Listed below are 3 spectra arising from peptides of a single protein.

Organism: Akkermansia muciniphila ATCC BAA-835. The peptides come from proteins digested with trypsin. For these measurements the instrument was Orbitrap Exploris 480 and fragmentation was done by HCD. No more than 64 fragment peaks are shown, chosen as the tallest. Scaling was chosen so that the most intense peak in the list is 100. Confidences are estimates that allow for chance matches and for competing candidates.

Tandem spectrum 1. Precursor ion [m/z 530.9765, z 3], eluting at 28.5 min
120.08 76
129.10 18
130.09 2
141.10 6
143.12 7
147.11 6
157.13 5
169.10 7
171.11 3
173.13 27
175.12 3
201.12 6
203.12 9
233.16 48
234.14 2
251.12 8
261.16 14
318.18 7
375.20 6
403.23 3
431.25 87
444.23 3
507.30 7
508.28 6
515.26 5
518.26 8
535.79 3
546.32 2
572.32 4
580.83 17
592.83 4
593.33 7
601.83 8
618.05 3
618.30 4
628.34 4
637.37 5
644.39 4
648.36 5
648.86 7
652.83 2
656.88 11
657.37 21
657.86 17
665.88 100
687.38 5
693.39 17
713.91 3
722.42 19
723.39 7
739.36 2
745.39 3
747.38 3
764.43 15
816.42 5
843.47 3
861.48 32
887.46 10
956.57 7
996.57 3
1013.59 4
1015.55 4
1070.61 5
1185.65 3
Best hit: FLGLFGIRPSKNNK
Confidence: almost certain
Fragment matches: b12++ = 665.88 | imm. F = 120.08 | a2 = 233.16 | b12-NH3++ = 657.37 | y13++ = 722.42 | y1-H2O = 129.10 | y10++ = 580.83 | b2 = 261.16 | b12-H2O++ = 656.88 | b3 = 318.18 | y8 = 956.57 | y9++ = 507.30 | internal LG-CO = 143.12 | y1 = 147.11 | y3 = 375.20 | y11++ = 637.37 | b10-H2O = 1070.61 | y6 = 687.38 | y9 = 1013.59 | y5-H2O = 572.32 | y7 = 843.47 | internal LG = 171.11 | y1-NH3 = 130.09
Further peaks fit a co-eluting peptide: FMEGLKAANIDLDR/3 at m/z 531.61, with y1 = 175.12 | y3 = 403.23 | y4 = 518.26 | y6 = 745.39 | y7 = 816.42 | y8 = 887.46 | y9 = 1015.55

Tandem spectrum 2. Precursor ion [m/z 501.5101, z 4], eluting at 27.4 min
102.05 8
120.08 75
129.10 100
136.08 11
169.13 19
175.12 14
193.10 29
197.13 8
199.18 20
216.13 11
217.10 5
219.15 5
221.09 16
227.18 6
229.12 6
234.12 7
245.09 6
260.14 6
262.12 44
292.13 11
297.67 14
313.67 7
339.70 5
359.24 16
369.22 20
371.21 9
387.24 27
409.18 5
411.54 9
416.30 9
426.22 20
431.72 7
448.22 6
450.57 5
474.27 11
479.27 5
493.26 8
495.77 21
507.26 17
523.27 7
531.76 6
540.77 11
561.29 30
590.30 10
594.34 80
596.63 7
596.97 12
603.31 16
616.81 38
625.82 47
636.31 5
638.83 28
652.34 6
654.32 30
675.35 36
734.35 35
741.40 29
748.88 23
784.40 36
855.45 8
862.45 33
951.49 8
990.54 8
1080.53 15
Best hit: SKGYAFVEMKKMEDAIR
Confidence: almost certain
Fragment matches: imm. F = 120.08 | y10++ = 625.82 | y10-H2O++ = 616.81 | y13++ = 784.40 | y11++ = 675.35 | y6 = 734.35 | y7 = 862.45 | b6 = 654.32 | y9++ = 561.29 | internal GY-CO = 193.10 | y12++ = 748.88 | y8++ = 495.77 | b5 = 507.26 | y5 = 603.31 | internal GY = 221.09 | y3 = 359.24 | y1 = 175.12 | y15+++ iso1 = 596.97 | y4 = 474.27 | imm. Y = 136.08 | b2 = 216.13 | internal GYA = 292.13 | y8 = 990.54 | imm. E = 102.05 | y13+++ = 523.27 | y15+++ = 596.63 | y7++ = 431.72 | internal MK = 260.14 | internal VE = 229.12 | b6-H2O = 636.31 | y11+++ = 450.57

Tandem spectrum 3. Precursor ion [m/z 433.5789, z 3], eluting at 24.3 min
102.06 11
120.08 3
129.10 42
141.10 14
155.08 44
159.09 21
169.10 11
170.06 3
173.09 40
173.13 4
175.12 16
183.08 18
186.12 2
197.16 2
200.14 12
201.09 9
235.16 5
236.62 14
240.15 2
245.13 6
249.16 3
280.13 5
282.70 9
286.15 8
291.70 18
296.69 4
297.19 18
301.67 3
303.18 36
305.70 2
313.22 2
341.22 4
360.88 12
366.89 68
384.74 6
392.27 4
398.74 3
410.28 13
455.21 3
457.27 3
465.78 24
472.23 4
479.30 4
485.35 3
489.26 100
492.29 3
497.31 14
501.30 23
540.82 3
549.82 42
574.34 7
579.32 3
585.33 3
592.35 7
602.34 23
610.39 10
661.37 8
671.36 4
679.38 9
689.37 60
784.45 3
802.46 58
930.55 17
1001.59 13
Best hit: EAPAKLSLWQR
Confidence: almost certain
Fragment matches: y3 = 489.26 | y9+++ = 366.89 | y5 = 689.37 | y6 = 802.46 | y9++ = 549.82 | a2 = 173.09 | y2 = 303.18 | y7++ = 465.78 | y4 = 602.34 | y8++ = 501.30 | imm. W = 159.09 | b2-H2O = 183.08 | internal PAK = 297.19 | y7 = 930.55 | y1 = 175.12 | internal AP-CO = 141.10 | y3-NH3++ = 236.62 | internal PAKLS = 497.31 | internal PAKL = 410.28 | y8 = 1001.59 | internal AK = 200.14 | internal AP = 169.10 | a1 = 102.06 | internal PAKLSL = 610.39 | b7-H2O = 679.38 | b2 = 201.09 | y2-NH3 = 286.15 | b6-H2O = 592.35 | y3++ = 245.13 | b3-H2O = 280.13 | y3-NH3 = 472.23 | y5-H2O = 671.36 | y7-NH3++ = 457.27 | y9-H2O++ = 540.82 | y8-H2O++ = 492.29 | y4++ = 301.67 | y6-H2O = 784.45 | internal AKL = 313.22

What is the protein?
RNP-1 like RNA-binding protein (Amuc_0967, B2UQR4).

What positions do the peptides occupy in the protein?
EAPAKLSLWQR (42-52), FLGLFGIRPSKNNK (53-66), SKGYAFVEMKKMEDAIR (139-155).

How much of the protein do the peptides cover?
19%, that is 42 of 221 residues.